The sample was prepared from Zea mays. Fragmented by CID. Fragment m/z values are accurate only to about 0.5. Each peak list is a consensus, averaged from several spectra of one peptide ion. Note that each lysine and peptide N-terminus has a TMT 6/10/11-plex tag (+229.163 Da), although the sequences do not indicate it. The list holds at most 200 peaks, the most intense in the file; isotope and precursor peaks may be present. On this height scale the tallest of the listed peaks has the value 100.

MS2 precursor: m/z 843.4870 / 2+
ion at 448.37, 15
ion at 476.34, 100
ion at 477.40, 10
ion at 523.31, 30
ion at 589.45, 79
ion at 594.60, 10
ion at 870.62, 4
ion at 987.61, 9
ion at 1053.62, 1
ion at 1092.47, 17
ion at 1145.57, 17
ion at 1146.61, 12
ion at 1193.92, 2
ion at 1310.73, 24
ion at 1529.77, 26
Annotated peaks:
y2 +FK: 523.31
y3 +A: 594.60
b2 +FV: 476.34
b3 +I: 589.45
b7: 1092.47
b9 +AF: 1310.73
b6-H2O: 987.61
b8-H2O: 1145.57
a2: 448.37
b2 iso1: 477.40
b8-H2O iso1: 1146.61
Leading candidate: FVIWTESAFK 99%
Modified residues: only the fixed ones | Formula: C77[13C]8H126N14[15N]2O19 | Theoretical neutral mass: 1684.9594 Da | Matched intensity: 91% | Cleavages seen: 5 of 9